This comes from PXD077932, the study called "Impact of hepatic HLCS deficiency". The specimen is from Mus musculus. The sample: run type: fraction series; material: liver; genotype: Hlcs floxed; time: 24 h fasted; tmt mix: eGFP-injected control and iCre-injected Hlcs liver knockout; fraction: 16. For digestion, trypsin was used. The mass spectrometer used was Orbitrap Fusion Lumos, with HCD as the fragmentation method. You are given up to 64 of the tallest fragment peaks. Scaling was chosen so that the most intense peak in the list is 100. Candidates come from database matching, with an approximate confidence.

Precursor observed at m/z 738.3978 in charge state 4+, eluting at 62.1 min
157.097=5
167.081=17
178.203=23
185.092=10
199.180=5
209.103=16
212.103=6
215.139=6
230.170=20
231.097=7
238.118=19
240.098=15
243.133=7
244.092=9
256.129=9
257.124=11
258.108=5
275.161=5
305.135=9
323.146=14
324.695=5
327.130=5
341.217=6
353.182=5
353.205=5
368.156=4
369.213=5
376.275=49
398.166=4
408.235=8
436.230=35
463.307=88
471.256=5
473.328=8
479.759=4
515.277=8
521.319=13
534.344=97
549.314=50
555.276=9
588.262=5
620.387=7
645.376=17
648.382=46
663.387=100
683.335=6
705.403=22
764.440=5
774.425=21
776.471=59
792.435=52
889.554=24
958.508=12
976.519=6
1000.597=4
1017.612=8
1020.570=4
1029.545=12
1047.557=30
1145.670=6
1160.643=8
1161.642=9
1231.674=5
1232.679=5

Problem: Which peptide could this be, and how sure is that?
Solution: {"HANLLVGSPSALADQTTEQQLLEASK[TMT6plex]": "99%"}

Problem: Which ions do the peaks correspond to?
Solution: 157.10 int VG | 167.08 int SP-H2O | 185.09 int SP | 209.10 b2 | 215.14 int LE-CO | 230.17 intact tag | 231.10 int TE | 238.12 int PSA-H2O | 240.10 int EQ-H2O | 243.13 int LE | 244.09 int DQ | 256.13 int PSA | 257.12 int QQ | 258.11 int EQ | 275.16 b5²⁺ | 305.14 b3-H2O | 323.15 b3 | 324.70 b6²⁺ | 341.22 int NLL | 353.21 b7²⁺ | 369.21 int PSAL | 376.28 y1 | 408.24 a4 | 436.23 b4 | 463.31 y2 | 479.76 b10-H2O²⁺ | 515.28 b11-H2O²⁺ | 521.32 a5 | 534.34 y3 | 549.31 b5 | 555.28 int PSALAD | 620.39 a6 | 645.38 y4-H2O | 648.38 b6 | 663.39 y4 | 705.40 b7 | 764.44 a8 | 774.43 b8-H2O | 776.47 y5 | 792.44 b8 | 889.55 y6 | 958.51 b10-H2O | 976.52 b10 | 1017.61 y7 | 1029.55 b11-H2O | 1047.56 b11 | 1145.67 y8 | 1160.64 b12 | 1161.64 b12+i | 1231.67 b13 | 1232.68 b13+i

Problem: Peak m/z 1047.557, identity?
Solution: m/z 1047.557 is identified as b11, representing the first 11 residues (HANLLVGSPSA), charge 1+.

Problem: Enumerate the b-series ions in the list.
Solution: b2, b3, b4, b5, b6, b7, b8, b10, b11, b12 and b13.